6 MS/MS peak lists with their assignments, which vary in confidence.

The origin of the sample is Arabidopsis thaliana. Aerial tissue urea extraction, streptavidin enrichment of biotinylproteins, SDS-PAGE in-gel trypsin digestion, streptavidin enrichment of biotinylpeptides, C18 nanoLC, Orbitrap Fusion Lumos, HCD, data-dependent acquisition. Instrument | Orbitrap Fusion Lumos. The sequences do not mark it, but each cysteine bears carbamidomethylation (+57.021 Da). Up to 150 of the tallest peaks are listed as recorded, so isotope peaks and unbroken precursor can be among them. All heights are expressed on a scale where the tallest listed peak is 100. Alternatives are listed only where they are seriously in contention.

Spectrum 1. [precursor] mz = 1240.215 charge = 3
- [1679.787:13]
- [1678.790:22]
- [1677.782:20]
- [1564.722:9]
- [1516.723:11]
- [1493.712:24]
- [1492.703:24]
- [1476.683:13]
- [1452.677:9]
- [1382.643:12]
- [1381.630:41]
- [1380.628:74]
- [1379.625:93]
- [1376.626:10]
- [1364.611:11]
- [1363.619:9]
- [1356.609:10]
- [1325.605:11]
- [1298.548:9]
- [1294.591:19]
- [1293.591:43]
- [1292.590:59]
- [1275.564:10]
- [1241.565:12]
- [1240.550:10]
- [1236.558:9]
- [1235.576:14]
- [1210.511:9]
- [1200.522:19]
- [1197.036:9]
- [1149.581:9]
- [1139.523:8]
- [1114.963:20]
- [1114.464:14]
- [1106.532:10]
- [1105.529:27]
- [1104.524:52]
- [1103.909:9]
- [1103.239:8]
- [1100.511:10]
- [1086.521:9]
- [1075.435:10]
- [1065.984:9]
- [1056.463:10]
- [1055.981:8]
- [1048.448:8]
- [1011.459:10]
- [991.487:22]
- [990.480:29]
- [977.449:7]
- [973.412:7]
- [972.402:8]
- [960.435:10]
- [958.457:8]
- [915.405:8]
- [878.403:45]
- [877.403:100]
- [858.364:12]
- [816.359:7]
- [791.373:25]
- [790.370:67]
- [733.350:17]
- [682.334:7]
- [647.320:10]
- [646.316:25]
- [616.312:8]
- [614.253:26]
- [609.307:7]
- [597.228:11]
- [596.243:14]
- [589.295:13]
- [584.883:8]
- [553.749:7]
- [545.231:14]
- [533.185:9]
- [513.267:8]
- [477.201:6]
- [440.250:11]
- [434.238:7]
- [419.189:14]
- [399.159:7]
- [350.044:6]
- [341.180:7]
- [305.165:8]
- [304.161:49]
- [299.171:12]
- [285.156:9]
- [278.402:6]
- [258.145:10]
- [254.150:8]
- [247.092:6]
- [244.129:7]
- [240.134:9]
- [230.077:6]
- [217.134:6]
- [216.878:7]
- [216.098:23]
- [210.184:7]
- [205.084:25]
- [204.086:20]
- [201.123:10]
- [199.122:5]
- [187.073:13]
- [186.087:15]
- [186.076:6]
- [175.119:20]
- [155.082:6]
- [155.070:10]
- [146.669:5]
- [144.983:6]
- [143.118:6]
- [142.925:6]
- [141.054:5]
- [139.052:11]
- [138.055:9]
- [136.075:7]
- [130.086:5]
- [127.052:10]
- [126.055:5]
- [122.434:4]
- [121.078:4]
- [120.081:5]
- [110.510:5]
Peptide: NTSNQS(+79.97)PFNGGLNESSDLVNALSGMNLSGSGGLDER (0.85) / NTSNQSPFNGGLNES(+79.97)SDLVNALSGMNLSGSGGLDER (0.05)
Share of listed intensity explained: 62%
Organism: Arabidopsis thaliana
Peak assignments, taking the likeliest candidate: 877.403 = y9, 1379.625 = y14, 1380.628 = y14 iso1, 790.370 = y8, 1292.590 = y13, 1104.524 = y11, 304.161 = y2, 878.403 = y9 iso1, 1293.591 = y13 iso1, 1381.630 = y14 iso2, 990.480 = y10, 1105.529 = y11 iso1, 614.253 = b6-H3PO4, 646.316 = y6, 791.373 = y8 iso1, 1493.712 = y15 iso1, 1492.703 = y15, 216.098 = b2, 991.487 = y10 iso1, 1678.790 = y17 iso1, 1677.782 = y17, 175.119 = y1, 1294.591 = y13 iso2, 733.350 = y7, 186.087 = int NA, 419.189 = y3, 545.231 = b5, 1235.576 = y12, 589.295 = y5, 1679.787 = y17 iso2, 299.171 = int NAL, 858.364 = b8-H3PO4, 1382.643 = y14 iso3, 201.123 = int LS, 1275.564 = y13-NH3, 647.320 = y6 iso1, 258.145 = int LSG, 1106.532 = y11 iso2, 285.156 = int GLN, 1086.521 = y11-H2O, 240.134 = int LSG-H2O, 305.165 = y2 iso1, 399.159 = b4-H2O, 120.081 = immonium F

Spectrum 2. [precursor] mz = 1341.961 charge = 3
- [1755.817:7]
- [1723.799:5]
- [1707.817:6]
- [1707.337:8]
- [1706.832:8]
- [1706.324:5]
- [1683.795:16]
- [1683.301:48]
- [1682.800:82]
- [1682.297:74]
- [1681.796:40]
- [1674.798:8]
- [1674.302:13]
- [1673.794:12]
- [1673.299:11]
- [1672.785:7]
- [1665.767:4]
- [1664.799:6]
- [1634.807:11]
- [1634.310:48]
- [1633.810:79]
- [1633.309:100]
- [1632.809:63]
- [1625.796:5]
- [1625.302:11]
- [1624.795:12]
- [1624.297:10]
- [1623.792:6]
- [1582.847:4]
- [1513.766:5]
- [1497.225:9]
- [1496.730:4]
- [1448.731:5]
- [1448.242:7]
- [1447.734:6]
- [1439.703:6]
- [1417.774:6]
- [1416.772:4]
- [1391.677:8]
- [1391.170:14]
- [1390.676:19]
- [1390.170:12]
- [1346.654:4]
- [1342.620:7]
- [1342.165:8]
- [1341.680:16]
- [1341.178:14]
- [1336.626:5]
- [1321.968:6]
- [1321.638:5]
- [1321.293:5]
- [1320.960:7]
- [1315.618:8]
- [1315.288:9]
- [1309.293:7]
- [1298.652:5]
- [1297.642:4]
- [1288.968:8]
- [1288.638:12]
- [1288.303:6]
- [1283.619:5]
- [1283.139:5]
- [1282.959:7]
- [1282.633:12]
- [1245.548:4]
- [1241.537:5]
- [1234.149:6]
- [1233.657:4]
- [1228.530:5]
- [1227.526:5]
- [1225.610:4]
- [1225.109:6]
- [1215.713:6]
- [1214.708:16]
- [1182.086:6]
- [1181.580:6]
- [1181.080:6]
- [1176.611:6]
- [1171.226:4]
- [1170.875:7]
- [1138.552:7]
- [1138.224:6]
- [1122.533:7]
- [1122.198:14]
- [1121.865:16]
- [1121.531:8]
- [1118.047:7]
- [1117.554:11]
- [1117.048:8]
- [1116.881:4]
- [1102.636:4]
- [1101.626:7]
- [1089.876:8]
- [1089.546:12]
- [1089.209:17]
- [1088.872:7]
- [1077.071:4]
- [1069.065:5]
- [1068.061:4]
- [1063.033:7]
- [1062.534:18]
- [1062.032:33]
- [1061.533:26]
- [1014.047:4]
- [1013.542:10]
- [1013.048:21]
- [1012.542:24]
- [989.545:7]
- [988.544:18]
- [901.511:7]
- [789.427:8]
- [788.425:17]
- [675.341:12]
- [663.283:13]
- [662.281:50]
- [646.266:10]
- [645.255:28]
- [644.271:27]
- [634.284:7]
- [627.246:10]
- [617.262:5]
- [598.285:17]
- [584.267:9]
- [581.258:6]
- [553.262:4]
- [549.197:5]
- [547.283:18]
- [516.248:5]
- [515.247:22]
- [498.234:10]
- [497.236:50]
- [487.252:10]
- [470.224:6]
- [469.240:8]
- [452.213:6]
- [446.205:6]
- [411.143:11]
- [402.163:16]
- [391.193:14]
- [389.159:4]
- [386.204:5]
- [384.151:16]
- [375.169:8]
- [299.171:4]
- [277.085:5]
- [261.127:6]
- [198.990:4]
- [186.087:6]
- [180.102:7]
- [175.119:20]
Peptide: ESANLM(+15.99)PGSENVSENAQQPTRS(+79.97)PSSDLLSILQGVTDR (0.55) / ESANLM(+15.99)PGSENVSENAQQPTRSPS(+79.97)SDLLSILQGVTDR (0.30) / ESANLM(+15.99)PGSENVSENAQQPT(+79.97)RSPSSDLLSILQGVTDR (0.05) / ESANLM(+15.99)PGSENVSENAQQPTRSPSS(+79.97)DLLSILQGVTDR (0.05)
Organism: Arabidopsis thaliana
Peak assignments, taking the likeliest candidate: 1633.309 = y31-H3PO4 2+ iso1, 1682.800 = y31 2+ iso2, 1633.810 = y31-H3PO4 2+ iso2, 1682.297 = y31 2+ iso1, 1632.809 = y31-H3PO4 2+, 662.281 = b6, 497.236 = b5-H2O, 1683.301 = y31 2+ iso3, 1634.310 = y31-H3PO4 2+ iso3, 1681.796 = y31 2+, 1062.032 = y19 2+ iso1, 645.255 = b6-NH3, 644.271 = b6-H2O, 1061.533 = y19 2+, 1012.542 = y19-H3PO4 2+, 515.247 = b5, 1013.048 = y19-H3PO4 2+ iso1, 175.119 = y1, 1390.676 = y25 2+ iso1, 988.544 = y9, 547.283 = y5, 1062.534 = y19 2+ iso2, 598.285 = b6-CH4SO, 788.425 = y7, 1214.708 = y11, 402.163 = b4, 384.151 = b4-H2O, 1391.170 = y25 2+ iso2, 391.193 = y3, 663.283 = b6 iso1, 1674.302 = y31-H2O 2+ iso3, 675.341 = y6, 1673.794 = y31-H2O 2+ iso2, 1390.170 = y25 2+, 1673.299 = y31-H2O 2+ iso1, 1117.554 = y20-NH3 2+ iso1, 498.234 = b5-H2O iso1, 487.252 = a5, 1013.542 = y19-H3PO4 2+ iso2, 646.266 = b6-NH3 iso1, 584.267 = int PGSENV, 1497.225 = y27 2+ iso1, 789.427 = y7 iso1, 1391.677 = y25 2+ iso3, 1117.048 = y20-NH3 2+, 375.169 = int NLM(+15.99), 1706.832 = y32-H3PO4 2+ iso1, 1707.337 = y32-H3PO4 2+ iso2, 989.545 = y9 iso1, 1448.242 = y27-H3PO4 2+ iso1, 1672.785 = y31-H2O 2+, 1309.293 = parent-H3PO4 3+, 1118.047 = y20-NH3 2+ iso2, 1101.626 = y10, 1063.033 = y19 2+ iso3, 634.284 = a6, 901.511 = y8, 446.205 = int ANLM(+15.99), 1447.734 = y27-H3PO4 2+, 1182.086 = y21-NH3 2+ iso2, 1215.713 = y11 iso1, 1181.080 = y21-NH3 2+, 186.087 = int AN, 1439.703 = y26 2+, 1181.580 = y21-NH3 2+ iso1, 261.127 = int LM(+15.99), 1707.817 = y32-H3PO4 2+ iso3, 1417.774 = y13 iso1, 1225.109 = y22 2+, 1228.530 = b12-H2O iso1, 516.248 = b5 iso1, 1706.324 = y32-H3PO4 2+, 386.204 = y7-NH3 2+, 1227.526 = b12-H2O, 1448.731 = y27-H3PO4 2+ iso2, 1225.610 = y22 2+ iso1, 1496.730 = y27 2+, 1582.847 = y15-H2O, 1245.548 = b12, 299.171 = int ANL, 1346.654 = y24 2+, 1416.772 = y13, 1014.047 = y19-H3PO4 2+ iso3, 1102.636 = y10 iso1

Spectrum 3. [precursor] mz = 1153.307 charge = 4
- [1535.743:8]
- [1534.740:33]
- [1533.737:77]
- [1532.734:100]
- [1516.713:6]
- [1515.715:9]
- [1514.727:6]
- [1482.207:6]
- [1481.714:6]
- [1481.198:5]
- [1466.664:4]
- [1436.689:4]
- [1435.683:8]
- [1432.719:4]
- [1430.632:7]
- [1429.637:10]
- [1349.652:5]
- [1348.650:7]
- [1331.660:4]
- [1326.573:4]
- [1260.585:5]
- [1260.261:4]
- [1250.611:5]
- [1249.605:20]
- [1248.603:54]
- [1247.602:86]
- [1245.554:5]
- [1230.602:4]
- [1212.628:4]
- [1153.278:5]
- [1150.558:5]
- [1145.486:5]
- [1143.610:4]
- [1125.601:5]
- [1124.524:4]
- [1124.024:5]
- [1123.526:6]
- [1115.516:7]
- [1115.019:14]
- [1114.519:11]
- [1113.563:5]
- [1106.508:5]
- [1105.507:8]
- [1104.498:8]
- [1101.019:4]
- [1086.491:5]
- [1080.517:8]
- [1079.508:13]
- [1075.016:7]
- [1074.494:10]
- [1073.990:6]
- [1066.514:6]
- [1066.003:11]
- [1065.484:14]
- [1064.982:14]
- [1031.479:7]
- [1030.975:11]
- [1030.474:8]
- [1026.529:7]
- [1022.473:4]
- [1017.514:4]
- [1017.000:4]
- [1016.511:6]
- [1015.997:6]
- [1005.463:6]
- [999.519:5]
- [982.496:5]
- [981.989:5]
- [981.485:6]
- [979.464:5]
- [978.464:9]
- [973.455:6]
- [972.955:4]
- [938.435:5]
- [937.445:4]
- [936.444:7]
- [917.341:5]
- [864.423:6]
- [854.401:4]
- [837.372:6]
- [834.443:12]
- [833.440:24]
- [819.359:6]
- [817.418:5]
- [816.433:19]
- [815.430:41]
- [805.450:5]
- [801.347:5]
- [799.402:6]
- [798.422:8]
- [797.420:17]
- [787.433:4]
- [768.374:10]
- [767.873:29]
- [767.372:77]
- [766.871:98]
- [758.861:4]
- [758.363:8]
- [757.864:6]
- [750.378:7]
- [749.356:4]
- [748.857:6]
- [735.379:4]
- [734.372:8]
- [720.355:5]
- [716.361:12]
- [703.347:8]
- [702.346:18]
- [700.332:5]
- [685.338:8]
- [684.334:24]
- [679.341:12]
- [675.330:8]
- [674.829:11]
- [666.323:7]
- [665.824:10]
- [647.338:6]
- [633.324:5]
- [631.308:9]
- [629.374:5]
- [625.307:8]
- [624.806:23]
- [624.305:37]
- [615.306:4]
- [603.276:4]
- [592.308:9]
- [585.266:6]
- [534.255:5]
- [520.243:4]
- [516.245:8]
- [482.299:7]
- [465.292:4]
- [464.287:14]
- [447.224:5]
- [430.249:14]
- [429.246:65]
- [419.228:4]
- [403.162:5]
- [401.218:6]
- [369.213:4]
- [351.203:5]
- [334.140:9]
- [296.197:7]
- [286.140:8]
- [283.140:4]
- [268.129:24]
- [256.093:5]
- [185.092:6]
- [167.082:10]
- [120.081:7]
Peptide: no reliable match

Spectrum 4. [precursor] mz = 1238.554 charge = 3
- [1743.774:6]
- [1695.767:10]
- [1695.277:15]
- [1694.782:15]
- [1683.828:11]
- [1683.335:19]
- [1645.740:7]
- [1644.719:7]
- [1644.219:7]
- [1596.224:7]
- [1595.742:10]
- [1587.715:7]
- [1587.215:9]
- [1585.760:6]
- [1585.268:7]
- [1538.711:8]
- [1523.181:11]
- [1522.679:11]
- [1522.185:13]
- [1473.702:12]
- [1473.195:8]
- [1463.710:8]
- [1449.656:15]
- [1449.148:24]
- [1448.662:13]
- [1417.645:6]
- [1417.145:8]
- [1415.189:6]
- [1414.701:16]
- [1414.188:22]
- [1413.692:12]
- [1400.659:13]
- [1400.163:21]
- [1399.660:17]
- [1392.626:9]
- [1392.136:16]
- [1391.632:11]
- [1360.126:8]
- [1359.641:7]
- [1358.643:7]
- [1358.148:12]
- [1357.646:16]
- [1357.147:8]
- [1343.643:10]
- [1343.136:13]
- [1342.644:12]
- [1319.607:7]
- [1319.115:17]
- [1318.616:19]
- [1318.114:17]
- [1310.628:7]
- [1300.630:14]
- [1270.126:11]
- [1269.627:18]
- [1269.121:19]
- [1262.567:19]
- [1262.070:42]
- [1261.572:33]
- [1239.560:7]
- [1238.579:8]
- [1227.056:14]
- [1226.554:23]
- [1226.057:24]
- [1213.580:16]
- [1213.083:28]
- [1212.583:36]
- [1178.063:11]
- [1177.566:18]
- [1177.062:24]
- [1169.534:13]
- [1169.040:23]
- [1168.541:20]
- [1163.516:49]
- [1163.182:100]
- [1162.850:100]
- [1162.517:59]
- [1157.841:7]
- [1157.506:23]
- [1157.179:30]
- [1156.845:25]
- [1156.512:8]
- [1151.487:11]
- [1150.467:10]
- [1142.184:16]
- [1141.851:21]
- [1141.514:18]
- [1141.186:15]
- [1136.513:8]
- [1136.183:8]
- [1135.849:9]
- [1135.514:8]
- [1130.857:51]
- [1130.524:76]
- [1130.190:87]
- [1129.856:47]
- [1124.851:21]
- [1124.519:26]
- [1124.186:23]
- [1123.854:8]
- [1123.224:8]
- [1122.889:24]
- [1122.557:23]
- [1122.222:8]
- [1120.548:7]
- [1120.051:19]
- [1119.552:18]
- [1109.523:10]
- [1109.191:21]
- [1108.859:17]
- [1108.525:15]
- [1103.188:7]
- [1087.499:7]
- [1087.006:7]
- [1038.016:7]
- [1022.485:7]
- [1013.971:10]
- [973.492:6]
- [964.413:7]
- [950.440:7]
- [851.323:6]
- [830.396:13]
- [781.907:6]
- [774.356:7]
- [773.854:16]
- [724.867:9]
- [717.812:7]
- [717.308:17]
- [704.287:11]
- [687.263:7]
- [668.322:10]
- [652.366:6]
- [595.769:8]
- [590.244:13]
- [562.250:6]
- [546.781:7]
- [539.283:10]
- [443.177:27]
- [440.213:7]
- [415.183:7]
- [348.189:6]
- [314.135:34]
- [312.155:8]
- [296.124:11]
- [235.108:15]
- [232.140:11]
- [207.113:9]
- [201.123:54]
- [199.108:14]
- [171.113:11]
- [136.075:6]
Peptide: DIPTDEFNM(+15.99)LADYEQQQLLNEYSNALSRS(+79.97)GR (0.55) / DIPTDEFNM(+15.99)LADYEQQQLLNEYSNALS(+79.97)RSGR (0.30) / DIPTDEFNM(+15.99)LADYEQQQLLNEYS(+79.97)NALSRSGR (0.10)
Organism: Arabidopsis thaliana
Peak assignments, taking the likeliest candidate: 1163.182 = y29 3+ iso2, 1162.850 = y29 3+ iso1, 1162.517 = y29 3+, 201.123 = a2, 1163.516 = y29 3+ iso3, 1262.070 = y21 2+ iso1, 1212.583 = y21-H3PO4 2+, 314.135 = int PTD, 1261.572 = y21 2+, 1213.083 = y21-H3PO4 2+ iso1, 443.177 = int PTDE, 1449.148 = y24 2+ iso1, 1226.057 = y20 2+, 1177.062 = y20-H3PO4 2+, 1169.040 = y19 2+ iso1, 1226.554 = y20 2+ iso1, 1400.163 = y24-H3PO4 2+ iso1, 1168.541 = y19 2+, 1269.121 = y22-H3PO4 2+, 1318.616 = y22 2+ iso1, 1120.051 = y19-H3PO4 2+ iso1, 1262.567 = y21 2+ iso2, 1119.552 = y19-H3PO4 2+, 1177.566 = y20-H3PO4 2+ iso1, 1269.627 = y22-H3PO4 2+ iso1, 1318.114 = y22 2+, 1399.660 = y24-H3PO4 2+, 717.308 = y12 2+, 1319.115 = y22 2+ iso2, 773.854 = y13 2+, 1213.580 = y21-H3PO4 2+ iso2, 1392.136 = y23 2+ iso1, 1449.656 = y24 2+ iso2, 1227.056 = y20 2+ iso2, 199.108 = int PT, 1343.136 = y23-H3PO4 2+ iso1, 1169.534 = y19 2+ iso2, 1448.662 = y24 2+, 830.396 = y14 2+, 1400.659 = y24-H3PO4 2+ iso2, 1522.185 = y25 2+, 590.244 = int PTDEF, 1473.702 = y25-H3PO4 2+ iso1, 1342.644 = y23-H3PO4 2+, 171.113 = int PT-CO, 704.287 = int PTDEFN, 296.124 = int PTD-H2O, 1270.126 = y22-H3PO4 2+ iso2, 1523.181 = y25 2+ iso2, 1522.679 = y25 2+ iso1, 232.140 = y2, 1178.063 = y20-H3PO4 2+ iso2, 1391.632 = y23 2+, 1343.643 = y23-H3PO4 2+ iso2, 1013.971 = y17-NH3 2+, 668.322 = y12-H3PO4 2+, 1392.626 = y23 2+ iso2, 724.867 = y13-H3PO4 2+, 1473.195 = y25-H3PO4 2+, 1360.126 = y23-CH4SO 2+ iso1, 595.769 = y10 2+, 1645.740 = y28-H3PO4 2+, 546.781 = y10-H3PO4 2+, 774.356 = y13 2+ iso1, 717.812 = y12 2+ iso1, 1087.499 = y18 2+ iso1, 1022.485 = y17 2+, 1087.006 = y18 2+, 1120.548 = y19-H3PO4 2+ iso2, 1038.016 = y18-H3PO4 2+, 1644.719 = y27 2+ iso1, 1319.607 = y22 2+ iso3, 1644.219 = y27 2+, 1359.641 = y23-CH4SO 2+, 136.075 = immonium Y, 973.492 = y17-H3PO4 2+

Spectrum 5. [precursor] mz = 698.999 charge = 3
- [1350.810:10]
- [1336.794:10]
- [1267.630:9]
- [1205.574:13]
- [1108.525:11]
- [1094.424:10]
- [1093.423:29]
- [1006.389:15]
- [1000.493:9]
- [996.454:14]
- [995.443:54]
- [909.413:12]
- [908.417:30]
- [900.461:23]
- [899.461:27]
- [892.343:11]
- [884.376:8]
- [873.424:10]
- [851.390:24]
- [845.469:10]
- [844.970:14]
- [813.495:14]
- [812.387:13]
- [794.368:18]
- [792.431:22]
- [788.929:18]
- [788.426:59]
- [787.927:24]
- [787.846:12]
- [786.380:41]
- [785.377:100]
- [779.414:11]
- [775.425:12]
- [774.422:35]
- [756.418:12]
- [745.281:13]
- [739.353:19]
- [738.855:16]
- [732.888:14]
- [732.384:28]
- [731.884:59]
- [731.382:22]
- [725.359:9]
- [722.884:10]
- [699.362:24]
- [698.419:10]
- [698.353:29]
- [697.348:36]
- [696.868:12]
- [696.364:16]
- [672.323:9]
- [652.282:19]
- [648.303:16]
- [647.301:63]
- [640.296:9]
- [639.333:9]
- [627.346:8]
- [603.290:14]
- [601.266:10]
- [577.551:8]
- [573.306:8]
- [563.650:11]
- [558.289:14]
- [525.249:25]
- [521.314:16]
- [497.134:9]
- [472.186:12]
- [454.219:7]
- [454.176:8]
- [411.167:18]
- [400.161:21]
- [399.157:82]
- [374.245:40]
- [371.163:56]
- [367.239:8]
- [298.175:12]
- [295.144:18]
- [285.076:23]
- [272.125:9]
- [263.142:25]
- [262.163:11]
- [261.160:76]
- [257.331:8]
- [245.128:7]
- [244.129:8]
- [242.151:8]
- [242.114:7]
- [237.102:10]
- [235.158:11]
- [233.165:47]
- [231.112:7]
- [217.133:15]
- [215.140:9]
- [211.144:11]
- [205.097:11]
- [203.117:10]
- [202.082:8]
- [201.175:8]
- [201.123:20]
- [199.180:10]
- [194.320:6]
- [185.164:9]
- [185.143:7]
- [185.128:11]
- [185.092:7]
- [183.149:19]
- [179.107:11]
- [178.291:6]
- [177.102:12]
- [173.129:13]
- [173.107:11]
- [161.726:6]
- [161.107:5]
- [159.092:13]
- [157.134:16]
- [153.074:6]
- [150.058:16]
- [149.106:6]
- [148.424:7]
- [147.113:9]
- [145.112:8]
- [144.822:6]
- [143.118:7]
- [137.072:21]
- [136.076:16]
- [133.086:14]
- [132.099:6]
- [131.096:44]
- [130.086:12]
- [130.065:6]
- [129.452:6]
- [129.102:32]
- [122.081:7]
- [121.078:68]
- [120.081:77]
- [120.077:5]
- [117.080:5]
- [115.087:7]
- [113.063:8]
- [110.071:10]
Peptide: LFLFPSSPISGGFGSEGS(+79.97)TK (0.50) / LFLFPSSPISGGFGSEGST(+79.97)K (0.35) / LFLFPSSPISGGFGS(+79.97)EGSTK (0.15)
Peak assignments, taking the likeliest candidate: 120.081 = immonium F, 261.160 = b2, 647.301 = y7-H3PO4, 995.443 = y11-H3PO4, 233.165 = a2, 374.245 = b3, 774.422 = b7-H2O, 129.102 = y1-H2O, 908.417 = y10-H3PO4, 1093.423 = y11, 851.390 = y9-H3PO4, 792.431 = b7, 739.353 = y16-H3PO4 2+ iso1, 652.282 = y13 2+, 794.368 = y8-H3PO4, 648.303 = y7-H3PO4 iso1, 738.855 = y16-H3PO4 2+, 521.314 = b4, 1006.389 = y10, 996.454 = y11-H3PO4 iso1, 603.290 = y13-H3PO4 2+, 745.281 = y7, 1205.574 = y13-H3PO4, 812.387 = y17-H3PO4 2+, 159.092 = y3-H3PO4 2+, 775.425 = b7-H2O iso1, 298.175 = int SPI, 472.186 = y4, 787.846 = y16 2+, 909.413 = y10-H3PO4 iso1, 130.086 = y1-NH3, 1108.525 = y12-H3PO4, 892.343 = y8, 262.163 = b2 iso1, 1094.424 = y11 iso1, 147.113 = y1, 272.125 = int PSS, 202.082 = int SGG, 454.176 = y4-H2O

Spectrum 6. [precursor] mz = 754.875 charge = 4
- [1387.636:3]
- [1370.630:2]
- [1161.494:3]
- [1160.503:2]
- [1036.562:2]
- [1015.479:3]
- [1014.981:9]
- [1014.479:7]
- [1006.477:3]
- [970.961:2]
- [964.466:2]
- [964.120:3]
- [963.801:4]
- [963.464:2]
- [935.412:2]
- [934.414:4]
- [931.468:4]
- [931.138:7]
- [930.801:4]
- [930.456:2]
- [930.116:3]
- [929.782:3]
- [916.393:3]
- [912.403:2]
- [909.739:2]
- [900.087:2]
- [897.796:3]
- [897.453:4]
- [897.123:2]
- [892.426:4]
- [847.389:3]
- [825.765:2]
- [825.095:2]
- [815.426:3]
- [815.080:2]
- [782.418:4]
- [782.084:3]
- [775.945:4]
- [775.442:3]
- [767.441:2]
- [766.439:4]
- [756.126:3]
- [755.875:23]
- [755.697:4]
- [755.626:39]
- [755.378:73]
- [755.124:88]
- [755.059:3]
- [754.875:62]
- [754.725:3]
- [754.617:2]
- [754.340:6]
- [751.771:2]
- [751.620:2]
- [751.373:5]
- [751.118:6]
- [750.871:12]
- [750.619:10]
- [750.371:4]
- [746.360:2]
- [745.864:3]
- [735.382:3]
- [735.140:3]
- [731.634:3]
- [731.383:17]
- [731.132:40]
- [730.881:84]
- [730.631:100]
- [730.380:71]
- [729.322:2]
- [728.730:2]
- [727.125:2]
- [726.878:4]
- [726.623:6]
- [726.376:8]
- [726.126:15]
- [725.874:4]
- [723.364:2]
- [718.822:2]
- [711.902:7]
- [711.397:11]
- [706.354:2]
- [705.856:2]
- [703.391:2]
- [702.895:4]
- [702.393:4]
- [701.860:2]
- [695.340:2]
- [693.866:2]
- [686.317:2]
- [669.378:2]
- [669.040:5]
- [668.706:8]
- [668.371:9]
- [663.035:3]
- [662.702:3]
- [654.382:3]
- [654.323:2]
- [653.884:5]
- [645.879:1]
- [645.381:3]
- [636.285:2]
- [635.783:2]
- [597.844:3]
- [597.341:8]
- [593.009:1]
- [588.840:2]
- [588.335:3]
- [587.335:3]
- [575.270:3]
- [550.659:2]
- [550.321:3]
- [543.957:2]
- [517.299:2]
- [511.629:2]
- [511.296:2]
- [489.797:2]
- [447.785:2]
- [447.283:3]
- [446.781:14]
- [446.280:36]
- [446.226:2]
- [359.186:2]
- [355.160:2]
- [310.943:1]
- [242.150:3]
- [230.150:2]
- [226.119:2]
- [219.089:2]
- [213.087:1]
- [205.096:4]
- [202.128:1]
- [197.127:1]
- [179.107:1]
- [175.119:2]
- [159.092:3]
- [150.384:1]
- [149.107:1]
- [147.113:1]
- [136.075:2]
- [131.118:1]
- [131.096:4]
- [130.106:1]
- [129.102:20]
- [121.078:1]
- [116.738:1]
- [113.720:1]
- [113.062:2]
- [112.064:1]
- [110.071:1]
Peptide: KTSEEGSQSPEQVKDLGS(+79.97)ASPPVARPVR (0.50) / KTSEEGSQS(+79.97)PEQVKDLGSASPPVARPVR (0.40) / KTSEEGSQSPEQVKDLGSAS(+79.97)PPVARPVR (0.10)
Peak assignments, taking the likeliest candidate: 730.631 = parent-H3PO4 4+ iso1, 755.124 = parent 4+ iso1, 730.881 = parent-H3PO4 4+ iso2, 755.378 = parent 4+ iso2, 730.380 = parent-H3PO4 4+, 754.875 = parent 4+, 731.132 = parent-H3PO4 4+ iso3, 755.626 = parent 4+ iso3, 446.280 = y8 2+, 446.781 = y8 2+ iso1, 750.871 = parent-NH3 4+ iso1, 750.619 = parent-NH3 4+, 1014.981 = b20-H3PO4 2+ iso1, 1014.479 = b20-H3PO4 2+, 751.118 = parent-NH3 4+ iso2, 751.373 = parent-NH3 4+ iso3, 702.393 = y14-H3PO4 2+, 750.371 = parent-H2O 4+, 930.801 = y26 3+ iso3, 963.801 = y27 3+ iso1, 702.895 = y14-H3PO4 2+ iso1, 934.414 = b9, 892.426 = b17-NH3 2+, 766.439 = y15-H3PO4 2+, 588.335 = y12-H3PO4 2+, 447.283 = y8 2+ iso2, 815.426 = y15 2+, 1015.479 = b20-H3PO4 2+ iso2, 930.116 = y26 3+ iso1, 847.389 = b8, 929.782 = y26 3+, 916.393 = b9-H2O, 1387.636 = b13, 159.092 = b3 2+, 575.270 = b5, 964.120 = y27 3+ iso2, 230.150 = b2, 964.466 = y27 3+ iso3, 446.226 = b4, 703.391 = y14-H3PO4 2+ iso2, 963.464 = y27 3+, 635.783 = b12-H2O 2+, 930.456 = y26 3+ iso2, 175.119 = y1, 1160.503 = b11, 1036.562 = y20-H3PO4 2+, 970.961 = b19-H3PO4 2+, 935.412 = b9 iso1, 543.957 = y15 3+, 636.285 = b12-H2O 2+ iso1, 693.866 = y13 2+, 489.797 = y9 2+, 447.785 = y8 2+ iso3, 588.840 = y12-H3PO4 2+ iso1, 355.160 = int PEQ